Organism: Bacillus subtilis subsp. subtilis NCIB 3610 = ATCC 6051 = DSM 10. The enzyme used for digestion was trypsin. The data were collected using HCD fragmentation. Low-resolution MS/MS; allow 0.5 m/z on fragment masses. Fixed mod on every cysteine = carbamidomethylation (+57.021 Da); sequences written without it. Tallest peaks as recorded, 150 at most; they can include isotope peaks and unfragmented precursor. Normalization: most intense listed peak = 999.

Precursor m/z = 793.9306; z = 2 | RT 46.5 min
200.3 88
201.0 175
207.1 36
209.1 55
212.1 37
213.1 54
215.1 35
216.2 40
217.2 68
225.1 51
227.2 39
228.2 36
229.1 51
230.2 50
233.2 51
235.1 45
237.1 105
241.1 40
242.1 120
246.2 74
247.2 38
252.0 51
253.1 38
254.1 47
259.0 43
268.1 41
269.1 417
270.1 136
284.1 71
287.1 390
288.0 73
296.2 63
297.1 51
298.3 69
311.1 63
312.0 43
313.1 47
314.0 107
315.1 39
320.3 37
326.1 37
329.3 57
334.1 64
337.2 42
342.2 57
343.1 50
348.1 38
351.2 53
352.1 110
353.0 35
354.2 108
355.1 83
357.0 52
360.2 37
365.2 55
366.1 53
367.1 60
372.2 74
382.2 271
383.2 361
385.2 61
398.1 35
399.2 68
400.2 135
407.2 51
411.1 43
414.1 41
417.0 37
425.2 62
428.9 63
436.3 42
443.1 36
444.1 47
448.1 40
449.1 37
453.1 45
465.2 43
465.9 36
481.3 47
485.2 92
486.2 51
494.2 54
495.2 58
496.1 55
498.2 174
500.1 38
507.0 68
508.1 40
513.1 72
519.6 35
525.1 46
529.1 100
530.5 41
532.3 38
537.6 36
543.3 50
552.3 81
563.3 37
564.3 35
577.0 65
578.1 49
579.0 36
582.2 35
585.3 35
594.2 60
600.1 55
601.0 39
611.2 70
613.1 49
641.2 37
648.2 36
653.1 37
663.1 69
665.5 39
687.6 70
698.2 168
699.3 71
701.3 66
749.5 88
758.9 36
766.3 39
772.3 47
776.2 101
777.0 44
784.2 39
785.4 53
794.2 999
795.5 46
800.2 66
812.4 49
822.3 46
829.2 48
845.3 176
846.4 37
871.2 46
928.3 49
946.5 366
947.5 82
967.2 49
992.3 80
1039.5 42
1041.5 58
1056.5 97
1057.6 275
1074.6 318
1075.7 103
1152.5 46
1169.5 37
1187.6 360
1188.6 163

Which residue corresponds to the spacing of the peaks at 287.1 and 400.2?
The observed gap, 113.1, agrees with the residue mass of leucine or isoleucine (L/I), 113.1.

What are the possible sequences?
  AQSLLQTFSLDHVK (prob. 99%)

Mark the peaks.
| m/z | ion |
|---|---|
| 229.1 | y2-NH3 |
| 246.2 | y2 |
| 259.0 | a3 |
| 269.1 | b3-H2O |
| 287.1 | b3 |
| 365.2 | y3-H2O |
| 372.2 | a4 |
| 382.2 | b4-H2O |
| 383.2 | y3 |
| 400.2 | b4 |
| 485.2 | a5 |
| 495.2 | b5-H2O |
| 498.2 | y4 |
| 641.2 | b6 |
| 698.2 | y6 |
| 699.3 | y6 iso1 |
| 845.3 | y7 |
| 846.4 | y7 iso1 |
| 946.5 | y8 |
| 947.5 | y8 iso1 |
| 1074.6 | y9 |
| 1075.7 | y9 iso1 |
| 1187.6 | y10 |
| 1188.6 | y10 iso1 |